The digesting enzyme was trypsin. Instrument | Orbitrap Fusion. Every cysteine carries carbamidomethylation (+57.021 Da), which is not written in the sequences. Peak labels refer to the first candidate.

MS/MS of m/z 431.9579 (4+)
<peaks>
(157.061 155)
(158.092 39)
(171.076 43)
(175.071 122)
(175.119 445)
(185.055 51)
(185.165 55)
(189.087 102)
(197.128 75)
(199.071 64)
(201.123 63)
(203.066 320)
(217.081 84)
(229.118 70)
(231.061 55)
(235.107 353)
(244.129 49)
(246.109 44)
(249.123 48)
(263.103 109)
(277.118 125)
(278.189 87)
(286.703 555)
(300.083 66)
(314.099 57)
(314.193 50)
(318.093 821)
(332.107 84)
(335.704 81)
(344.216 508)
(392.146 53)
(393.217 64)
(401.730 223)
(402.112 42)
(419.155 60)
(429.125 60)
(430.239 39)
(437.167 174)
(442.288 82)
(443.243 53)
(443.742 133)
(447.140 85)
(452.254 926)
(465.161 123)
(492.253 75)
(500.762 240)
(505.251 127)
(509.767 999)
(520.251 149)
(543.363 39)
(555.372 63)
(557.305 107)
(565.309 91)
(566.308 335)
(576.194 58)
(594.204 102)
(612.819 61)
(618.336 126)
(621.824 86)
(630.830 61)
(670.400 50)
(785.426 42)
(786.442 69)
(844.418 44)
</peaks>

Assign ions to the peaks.
175.119 = y1 +R, 286.703 = y4 2+ +LKR, 344.216 = y5 2+ +D, 401.730 = y6 2+ +D, 452.254 = y7 2+ +T, 509.767 = y8 2+ +D, 566.308 = y9 2+ +L, 630.830 = y10 2+ +E, 203.066 = b2 +SD, 318.093 = b3 +D, 465.161 = b4 +F, 594.204 = b5 +E, 158.092 = y1-NH3, 314.193 = y2-NH3, 442.288 = y3-NH3, 555.372 = y4-NH3, 278.189 = y4-NH3 2+, 670.400 = y5-NH3, 335.704 = y5-NH3 2+, 785.426 = y6-NH3, 393.217 = y6-NH3 2+, 443.243 = y7-H2O 2+, 443.742 = y7-NH3 2+, 500.762 = y8-H2O 2+, 557.305 = y9-H2O 2+, 621.824 = y10-H2O 2+, 185.055 = b2-H2O, 300.083 = b3-H2O, 576.194 = b5-H2O, 175.071 = a2, 437.167 = a4, 189.087 = internal DT-CO, 199.071 = internal DT-H2O, 201.123 = internal LD-CO, 217.081 = internal DT, 229.118 = internal LD, 231.061 = internal DD, 235.107 = internal DF-CO, 249.123 = internal FE-CO, 263.103 = internal DF, 277.118 = internal FE, 314.099 = internal DTD-H2O, 332.107 = internal DTD, 392.146 = internal DFE

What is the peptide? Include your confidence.
SDDFELDTDDLKRR
Estimated probability: 0.99

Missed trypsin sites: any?
Missed sites: 2, after K12 and R13.

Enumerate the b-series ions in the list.
b2, b3, b4 and b5.